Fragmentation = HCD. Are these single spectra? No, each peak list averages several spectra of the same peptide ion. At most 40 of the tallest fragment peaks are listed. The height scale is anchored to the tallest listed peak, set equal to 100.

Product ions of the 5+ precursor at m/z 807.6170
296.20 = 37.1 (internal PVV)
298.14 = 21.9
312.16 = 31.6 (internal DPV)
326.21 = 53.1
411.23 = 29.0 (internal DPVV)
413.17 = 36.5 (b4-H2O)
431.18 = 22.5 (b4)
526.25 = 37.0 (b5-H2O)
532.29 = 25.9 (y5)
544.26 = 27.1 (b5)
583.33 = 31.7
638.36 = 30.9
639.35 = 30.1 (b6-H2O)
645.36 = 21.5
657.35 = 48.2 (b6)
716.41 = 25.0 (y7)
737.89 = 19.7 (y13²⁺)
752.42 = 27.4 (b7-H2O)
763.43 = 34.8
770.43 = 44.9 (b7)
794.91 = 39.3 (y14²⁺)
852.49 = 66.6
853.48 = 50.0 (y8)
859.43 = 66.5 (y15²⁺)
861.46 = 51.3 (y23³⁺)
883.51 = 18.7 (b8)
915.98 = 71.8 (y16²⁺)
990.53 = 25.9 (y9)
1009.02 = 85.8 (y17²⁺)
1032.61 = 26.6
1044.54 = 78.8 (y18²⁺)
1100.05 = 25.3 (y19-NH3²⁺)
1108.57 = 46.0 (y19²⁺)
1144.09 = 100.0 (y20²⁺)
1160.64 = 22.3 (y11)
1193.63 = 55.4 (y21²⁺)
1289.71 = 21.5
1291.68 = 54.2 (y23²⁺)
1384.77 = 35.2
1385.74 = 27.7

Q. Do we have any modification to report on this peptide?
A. Nope.

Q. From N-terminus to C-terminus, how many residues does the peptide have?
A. It contains 36 residues.

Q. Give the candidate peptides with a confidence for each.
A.
#1 DIDSILLLAGYYDPVVAQAWLENWQGLHHAIATGQR 99%

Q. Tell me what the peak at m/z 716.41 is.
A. m/z 716.41 corresponds to y7, i.e. the last 7 residues (AIATGQR), charge 1+.